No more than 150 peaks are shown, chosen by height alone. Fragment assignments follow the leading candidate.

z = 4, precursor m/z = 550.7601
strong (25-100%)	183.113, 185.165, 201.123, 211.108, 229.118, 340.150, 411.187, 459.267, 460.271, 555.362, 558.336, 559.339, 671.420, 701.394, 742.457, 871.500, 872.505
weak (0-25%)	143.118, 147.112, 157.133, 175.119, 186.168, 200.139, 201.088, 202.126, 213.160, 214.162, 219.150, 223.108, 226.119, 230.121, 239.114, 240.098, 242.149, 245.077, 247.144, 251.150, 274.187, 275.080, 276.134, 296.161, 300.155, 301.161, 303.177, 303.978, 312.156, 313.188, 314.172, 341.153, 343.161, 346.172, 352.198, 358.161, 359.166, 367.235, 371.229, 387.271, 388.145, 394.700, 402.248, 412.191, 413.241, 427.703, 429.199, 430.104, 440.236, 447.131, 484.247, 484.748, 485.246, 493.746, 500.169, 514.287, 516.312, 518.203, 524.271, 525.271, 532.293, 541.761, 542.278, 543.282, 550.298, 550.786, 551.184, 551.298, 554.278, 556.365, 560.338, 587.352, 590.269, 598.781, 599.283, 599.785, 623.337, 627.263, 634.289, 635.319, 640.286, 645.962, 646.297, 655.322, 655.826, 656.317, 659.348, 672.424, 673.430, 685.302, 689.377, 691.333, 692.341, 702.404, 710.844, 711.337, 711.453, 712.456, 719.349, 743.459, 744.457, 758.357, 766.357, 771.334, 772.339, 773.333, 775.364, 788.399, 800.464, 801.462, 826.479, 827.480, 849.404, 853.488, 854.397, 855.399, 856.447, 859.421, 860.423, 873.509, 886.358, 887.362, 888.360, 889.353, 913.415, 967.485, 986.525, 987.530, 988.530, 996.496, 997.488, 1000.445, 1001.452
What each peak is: 175.119 is y1+ +R | 303.177 is y2+ +Q | 440.236 is y3+ +H | 554.278 is y4+ +N | 691.333 is y5+ +H | 346.172 is y5++ | 854.397 is y6+ +Y | 427.703 is y6++ | 967.485 is y7+ +L | 484.247 is y7++ | 541.761 is y8++ +D | 598.781 is y9++ +N | 655.322 is y10++ +L | 719.349 is y11++ +Q | 590.269 is y14+++ +SDE | 913.415 is y15++ +G | 247.144 is b2+ +VF | 634.289 is b6+ | 710.844 is y11-NH3++ | 775.364 is y12-NH3++ | 219.150 is a2+ | 484.748 is y7++ 13C | 485.246 is y7++ 13C2 | 599.283 is y9++ 13C | 599.785 is y9++ 13C2 | 655.826 is y10++ 13C | 692.341 is y5+ 13C | 855.399 is y6+ 13C
Proposed peptide: VFQGSDEQLNDLYHNHQR, 0.90
Backbone bonds with an ion: 15 of 17 | Precursor neutral mass: 2199.011 Da
Apparently also in the isolation window: EVEALVGQVR, charge 2, m/z 550.31; its peaks: 229.118 is b2+ | 274.187 is y2+ | 358.161 is b3+ | 402.248 is y3+ | 429.199 is b4+ | 459.267 is y4+ | 542.278 is b5+ | 558.336 is y5+ | 671.420 is y6+ | 742.457 is y7+ | 871.500 is y8+

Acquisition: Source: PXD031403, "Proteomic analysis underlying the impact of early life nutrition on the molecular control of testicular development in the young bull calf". Material from Bos taurus was analysed. The sample: material: testes parenchyma. The proteins underwent trypsin digestion. Fragmentation by HCD; spectra measured on Q Exactive.